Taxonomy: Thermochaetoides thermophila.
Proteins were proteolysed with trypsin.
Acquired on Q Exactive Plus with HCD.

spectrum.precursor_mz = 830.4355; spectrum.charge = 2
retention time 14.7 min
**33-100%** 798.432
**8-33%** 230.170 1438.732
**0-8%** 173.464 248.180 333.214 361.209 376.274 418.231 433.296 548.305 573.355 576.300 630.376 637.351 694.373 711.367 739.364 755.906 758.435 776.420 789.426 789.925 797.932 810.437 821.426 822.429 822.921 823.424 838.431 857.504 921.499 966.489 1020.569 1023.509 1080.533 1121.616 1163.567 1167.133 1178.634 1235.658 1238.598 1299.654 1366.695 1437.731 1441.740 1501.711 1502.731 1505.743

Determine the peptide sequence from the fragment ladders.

The precursor has m/z 830.4355 and charge 2+, which gives a neutral mass of 1658.856 Da.

The y series is read from the C-terminus and starts from water plus a proton (19.018):
y1 376.274: +357.256 = K(+229.16)
y2 433.296: +57.022 = G
y4 637.351: +204.055 = possibly G + M(+15.99)
y5 694.373: +57.022 = G
y6 822.429: +128.056 = Q
y7 921.499: +99.070 = V
y(n) 1299.654: +378.155 = an open gap
What is left from the last y ion to MH+: 360.21 = M with the terminal +229.16

b ions in order from the N-terminus, measured from a proton (1.007):
b1 361.209: +360.202 = M with the terminal +229.16
b2 418.231: +57.022 = G
b4 576.300: +158.069 = possibly A + S, or G + T
b5 739.364: +163.064 = Y
b6 838.431: +99.067 = V
b7 966.489: +128.058 = Q
b8 1023.509: +57.020 = G
b9 1080.533: +57.024 = G
From the final b ion to the whole peptide (MH+ minus water): 561.32 = an open gap

From b 1080.533, y 433.296 and the neutral mass: 147.04 = M(+15.99)

From these steps alone: [+229.1629]-MG[158.069]YVQGGM[+15.9949]GK[+229.1629].

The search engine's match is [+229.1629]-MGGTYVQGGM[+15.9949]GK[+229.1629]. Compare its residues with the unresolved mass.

GT weighs 158.069, for the gap of 158.069.
Its calculated mass is 1658.853 Da, and the precursor gives 1658.856.

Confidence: confident
Annotated peaks: 230.17 is whole tag, 333.21 is a(1)+, 361.21 is b(1)+, 376.27 is y(1)+, 418.23 is b(2)+, 433.30 is y(2)+, 548.31 is a(4)+, 573.36 is y(4)-CH4SO+, 576.30 is b(4)+, 630.38 is y(5)-CH4SO+, 637.35 is y(4)+, 694.37 is y(5)+, 711.37 is a(5)+, 739.36 is b(5)+, 758.44 is y(6)-CH4SO+, 798.43 is p-CH4SO++, 810.44 is a(6)+, 821.43 is p-H2O++, 822.43 is y(6)+, 838.43 is b(6)+, 857.50 is y(7)-CH4SO+, 921.50 is y(7)+, 966.49 is b(7)+, 1020.57 is y(8)-CH4SO+, 1023.51 is b(8)+, 1080.53 is b(9)+, 1121.62 is y(9)-CH4SO+, 1163.57 is b(10)-CH4SO+, 1178.63 is y(10)-CH4SO+, 1235.66 is y(11)-CH4SO+, 1299.65 is y(11)+